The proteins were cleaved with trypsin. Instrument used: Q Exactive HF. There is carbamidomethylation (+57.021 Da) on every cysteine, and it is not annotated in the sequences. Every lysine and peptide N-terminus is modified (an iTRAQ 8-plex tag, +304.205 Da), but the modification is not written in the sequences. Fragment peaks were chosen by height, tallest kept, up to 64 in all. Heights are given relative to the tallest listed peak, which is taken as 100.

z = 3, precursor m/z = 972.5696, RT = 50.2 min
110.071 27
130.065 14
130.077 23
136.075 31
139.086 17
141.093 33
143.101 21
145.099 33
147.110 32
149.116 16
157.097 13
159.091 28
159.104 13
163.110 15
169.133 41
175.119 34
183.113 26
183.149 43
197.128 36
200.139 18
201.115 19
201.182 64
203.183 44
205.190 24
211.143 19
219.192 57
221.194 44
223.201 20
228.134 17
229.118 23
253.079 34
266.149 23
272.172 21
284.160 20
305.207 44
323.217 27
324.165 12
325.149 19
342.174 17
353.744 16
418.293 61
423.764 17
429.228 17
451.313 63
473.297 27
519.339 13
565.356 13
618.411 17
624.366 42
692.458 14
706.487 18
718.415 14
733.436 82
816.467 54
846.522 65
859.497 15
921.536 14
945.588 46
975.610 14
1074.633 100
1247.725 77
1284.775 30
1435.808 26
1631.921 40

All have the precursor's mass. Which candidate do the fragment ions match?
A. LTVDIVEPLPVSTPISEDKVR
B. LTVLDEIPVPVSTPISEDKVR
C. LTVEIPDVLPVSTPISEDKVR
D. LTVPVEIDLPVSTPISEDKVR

Answer: A, LTVDIVEPLPVSTPISEDKVR. Matched b and y fragment ions: 18 for A, 14 for B, 13 for C and 13 for D.

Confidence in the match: 0.99
Fragment matches:
175.12 y1
706.49 y3
353.74 y3++
1247.73 y8
624.37 y8++
1435.81 y10
718.42 y10++
1631.92 y12
816.47 y12++
921.54 y14++
418.29 b1
519.34 b2
618.41 b3
733.44 b4
846.52 b5
945.59 b6
1074.63 b7
1284.78 b9
266.15 internal PVS-H2O
284.16 internal PVS